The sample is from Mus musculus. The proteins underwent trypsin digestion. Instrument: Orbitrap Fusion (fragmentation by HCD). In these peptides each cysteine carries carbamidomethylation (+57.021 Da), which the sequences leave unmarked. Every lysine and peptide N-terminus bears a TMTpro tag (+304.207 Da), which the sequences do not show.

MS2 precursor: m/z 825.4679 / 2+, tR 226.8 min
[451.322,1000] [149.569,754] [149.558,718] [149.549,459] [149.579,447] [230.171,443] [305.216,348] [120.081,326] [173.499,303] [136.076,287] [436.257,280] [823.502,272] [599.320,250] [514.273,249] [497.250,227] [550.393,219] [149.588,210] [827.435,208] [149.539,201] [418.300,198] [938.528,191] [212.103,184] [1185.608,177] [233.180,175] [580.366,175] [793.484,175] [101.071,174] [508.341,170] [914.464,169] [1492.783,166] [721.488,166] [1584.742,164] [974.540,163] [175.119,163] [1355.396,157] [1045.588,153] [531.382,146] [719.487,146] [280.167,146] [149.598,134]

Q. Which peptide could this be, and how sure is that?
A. MYIDSWVK
Confidence in the match: very high, 99%
Other possibilities: none

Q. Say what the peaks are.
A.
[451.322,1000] [y1+] [149.569,754] [n/a] [149.558,718] [n/a] [149.549,459] [n/a] [149.579,447] [n/a] [230.171,443] [n/a] [305.216,348] [cleaved tag] [120.081,326] [n/a] [173.499,303] [n/a] [136.076,287] [Y immonium] [436.257,280] [b1+] [823.502,272] [y4+] [599.320,250] [b2+] [514.273,249] [n/a] [497.250,227] [n/a] [550.393,219] [y2+] [149.588,210] [n/a] [827.435,208] [b4+] [149.539,201] [n/a] [418.300,198] [n/a] [938.528,191] [y5+] [212.103,184] [n/a] [1185.608,177] [n/a] [233.180,175] [n/a] [580.366,175] [n/a] [793.484,175] [n/a] [101.071,174] [n/a] [508.341,170] [n/a] [914.464,169] [b5+] [1492.783,166] [n/a] [721.488,166] [n/a] [1584.742,164] [n/a] [974.540,163] [n/a] [175.119,163] [n/a] [1355.396,157] [n/a] [1045.588,153] [n/a] [531.382,146] [n/a] [719.487,146] [n/a] [280.167,146] [n/a] [149.598,134] [n/a]

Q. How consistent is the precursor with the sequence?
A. The m/z calculates to 825.4645, so the error is +4.2 ppm.

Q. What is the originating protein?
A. Interferon-related developmental regulator 1 (Ifrd1, P19182), residues 361 to 368.

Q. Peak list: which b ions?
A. b1, b2, b4 and b5.

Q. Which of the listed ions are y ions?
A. y1, y2, y4 and y5.